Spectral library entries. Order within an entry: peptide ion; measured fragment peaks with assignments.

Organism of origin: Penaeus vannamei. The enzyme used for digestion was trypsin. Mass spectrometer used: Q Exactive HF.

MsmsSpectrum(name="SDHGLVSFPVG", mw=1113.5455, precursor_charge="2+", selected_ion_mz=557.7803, peaks={110.071: (512, "Imm-H"), 130.065: 187, 136.075: 490, 141.093: 160, 145.099: 200, 156.076: 1000, 157.096: (171, "y2-H2O"), 159.091: 502, 160.087: 165, 169.133: 424, 173.128: 282, 175.120: 250, 197.128: 348, 201.123: 211, 201.182: 368, 203.066: (280, "b2"), 203.183: 179, 219.192: 323, 221.194: 177, 253.078: 217, 263.138: 151, 272.159: (369, "y3"), 286.103: 563, 304.113: 351, 305.209: 205, 342.154: 301, 357.174: 137, 385.172: 189, 397.145: (182, "b4"), 418.292: 182, 443.203: 165, 451.313: 611, 510.228: (196, "b5"), 548.368: 144, 599.291: 193, 609.297: (190, "b6"), 678.315: (227, "b7-H2O"), 712.376: 175, 825.386: (228, "b8-H2O"), 843.391: (139, "b8")})
Confidence in the match: 0.99